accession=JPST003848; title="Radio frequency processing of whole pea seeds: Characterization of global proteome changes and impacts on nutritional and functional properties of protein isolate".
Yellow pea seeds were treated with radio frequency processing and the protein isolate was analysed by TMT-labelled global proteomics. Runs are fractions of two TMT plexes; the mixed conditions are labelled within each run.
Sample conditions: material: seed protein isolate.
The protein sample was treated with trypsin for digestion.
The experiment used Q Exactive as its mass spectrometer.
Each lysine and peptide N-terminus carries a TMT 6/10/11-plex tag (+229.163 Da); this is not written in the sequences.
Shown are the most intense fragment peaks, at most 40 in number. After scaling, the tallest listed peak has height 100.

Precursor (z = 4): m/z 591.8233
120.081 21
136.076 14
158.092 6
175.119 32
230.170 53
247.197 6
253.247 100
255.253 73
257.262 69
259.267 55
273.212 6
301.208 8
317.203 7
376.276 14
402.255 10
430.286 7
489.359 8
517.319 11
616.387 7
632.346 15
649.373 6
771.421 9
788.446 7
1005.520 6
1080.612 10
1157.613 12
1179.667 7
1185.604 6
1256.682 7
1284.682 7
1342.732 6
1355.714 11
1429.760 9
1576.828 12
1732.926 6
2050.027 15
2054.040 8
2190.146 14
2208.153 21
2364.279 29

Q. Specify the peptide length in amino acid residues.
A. The peptide has 16 residues.

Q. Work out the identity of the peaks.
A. 175.119 -> y1 +R | 1179.667 -> y8 | 1342.732 -> y9 +Y | 1429.760 -> y10 +S | 1576.828 -> y11 +F | 1732.926 -> y12 +R | 317.203 -> b1 +S | 430.286 -> b2 +L | 517.319 -> b3 +S | 632.346 -> b4 +D | 788.446 -> b5 +R | 1185.604 -> b8 +FSY | 1284.682 -> b9 +V | 1355.714 -> b10 +A | 2190.146 -> b15 | 158.092 -> y1-17 | 771.421 -> b5-17 | 1005.520 -> b7-17 | 1157.613 -> a8 | 1256.682 -> a9 | 2364.279 -> precursor | 120.081 -> imm(F) | 136.076 -> imm(Y) | 230.170 -> whole tag

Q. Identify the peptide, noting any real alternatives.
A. SLSDRFSYVAFKTNDR
Confidence: firm, 99%